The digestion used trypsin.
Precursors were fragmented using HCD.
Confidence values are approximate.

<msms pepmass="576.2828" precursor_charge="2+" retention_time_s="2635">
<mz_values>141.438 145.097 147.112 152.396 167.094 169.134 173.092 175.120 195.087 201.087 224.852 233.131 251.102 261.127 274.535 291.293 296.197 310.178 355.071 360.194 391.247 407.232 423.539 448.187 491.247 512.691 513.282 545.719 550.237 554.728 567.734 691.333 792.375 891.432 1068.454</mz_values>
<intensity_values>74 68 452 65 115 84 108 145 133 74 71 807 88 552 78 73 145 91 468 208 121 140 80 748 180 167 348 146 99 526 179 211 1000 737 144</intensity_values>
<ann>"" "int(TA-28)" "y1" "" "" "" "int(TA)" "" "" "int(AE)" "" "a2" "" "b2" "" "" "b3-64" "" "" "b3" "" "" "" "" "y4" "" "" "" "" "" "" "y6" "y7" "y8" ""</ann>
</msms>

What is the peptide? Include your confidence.
1. M[+15.9949]LVTAESEQK - 99%

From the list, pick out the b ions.
b2 and b3.

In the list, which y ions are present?
y1, y4, y6, y7 and y8.

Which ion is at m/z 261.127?
The m/z 261.127 peak is b2, meaning the first 2 residues (ML), charge 1+.

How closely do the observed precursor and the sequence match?
The m/z calculates to 576.2843, so the error is -2.6 ppm.